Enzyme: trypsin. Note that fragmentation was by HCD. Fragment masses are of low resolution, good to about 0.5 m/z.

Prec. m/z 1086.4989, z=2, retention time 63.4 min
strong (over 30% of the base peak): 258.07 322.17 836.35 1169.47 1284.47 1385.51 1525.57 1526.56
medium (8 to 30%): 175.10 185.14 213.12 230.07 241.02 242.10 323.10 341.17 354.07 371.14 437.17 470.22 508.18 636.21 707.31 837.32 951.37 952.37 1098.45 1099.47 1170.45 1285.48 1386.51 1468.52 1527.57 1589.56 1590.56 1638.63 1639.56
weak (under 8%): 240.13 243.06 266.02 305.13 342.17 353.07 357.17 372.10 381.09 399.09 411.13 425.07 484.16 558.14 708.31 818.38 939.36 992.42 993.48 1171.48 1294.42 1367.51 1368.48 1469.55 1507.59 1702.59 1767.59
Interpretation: VLQELGM[Oxidation]TDAFDEAQADFR
ID confidence: 99%
Alternatives: nothing close
Modified residues: oxidation on M7 | Calculated monoisotopic mass: 2170.9841 Da | Precursor mass error: -0.4 ppm | Backbone bonds with an ion: 16 of 18 | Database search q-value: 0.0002 | Measured neutral mass: 2170.983 Da
Peaks accounted for:
175.10	y1
322.17	y2
437.17	y3
508.18	y4
636.21	y5
707.31	y6
836.35	y7
951.37	y8
1098.45	y9
1169.47	y10
1284.47	y11
1385.51	y12
1589.56	y14
1702.59	y15
213.12	b2
341.17	b3
470.22	b4
305.13	y2-NH3
818.38	y7-H2O
1367.51	y12-H2O
185.14	a2
708.31	y6 13C
837.32	y7 13C
952.37	y8 13C
1099.47	y9 13C
1170.45	y10 13C
1285.48	y11 13C
1386.51	y12 13C
1590.56	y14 13C